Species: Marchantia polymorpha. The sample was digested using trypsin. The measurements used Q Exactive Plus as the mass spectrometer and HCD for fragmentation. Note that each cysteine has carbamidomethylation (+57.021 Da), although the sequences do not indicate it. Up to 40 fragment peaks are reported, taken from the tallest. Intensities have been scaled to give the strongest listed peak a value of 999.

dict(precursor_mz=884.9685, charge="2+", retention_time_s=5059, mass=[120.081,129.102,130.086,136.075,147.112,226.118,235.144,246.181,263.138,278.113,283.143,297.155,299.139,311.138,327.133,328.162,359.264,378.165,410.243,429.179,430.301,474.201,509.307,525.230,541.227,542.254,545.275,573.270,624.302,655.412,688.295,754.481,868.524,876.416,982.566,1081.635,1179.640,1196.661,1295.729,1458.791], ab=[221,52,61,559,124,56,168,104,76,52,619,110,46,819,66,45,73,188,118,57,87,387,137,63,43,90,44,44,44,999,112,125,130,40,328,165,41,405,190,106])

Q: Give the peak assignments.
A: 147.112 -> y1 +K; 246.181 -> y2 +V; 359.264 -> y3 +L; 430.301 -> y4 +A; 655.412 -> y6 +PQ; 754.481 -> y7 +V; 868.524 -> y8 +N; 982.566 -> y9 +N; 1081.635 -> y10 +V; 1196.661 -> y11 +D; 1295.729 -> y12 +V; 1458.791 -> y13 +Y; 311.138 -> b2 +FY; 474.201 -> b3 +Y; 573.270 -> b4 +V; 688.295 -> b5 +D; 129.102 -> y1-H2O; 130.086 -> y1-NH3; 1179.640 -> y11-NH3; 283.143 -> a2; 545.275 -> a4; 226.118 -> PQ internal; 235.144 -> YV-CO internal; 263.138 -> YV internal; 297.155 -> PQA internal; 299.139 -> YY-CO internal; 327.133 -> YY internal; 328.162 -> VNN internal; 378.165 -> YVD internal; 509.307 -> PQALV internal; 541.227 -> YYVD internal; 120.081 -> F immonium; 136.075 -> Y immonium

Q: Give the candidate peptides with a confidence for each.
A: FYYVDVNNVPQALVK [99%]

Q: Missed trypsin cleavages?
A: No site was missed.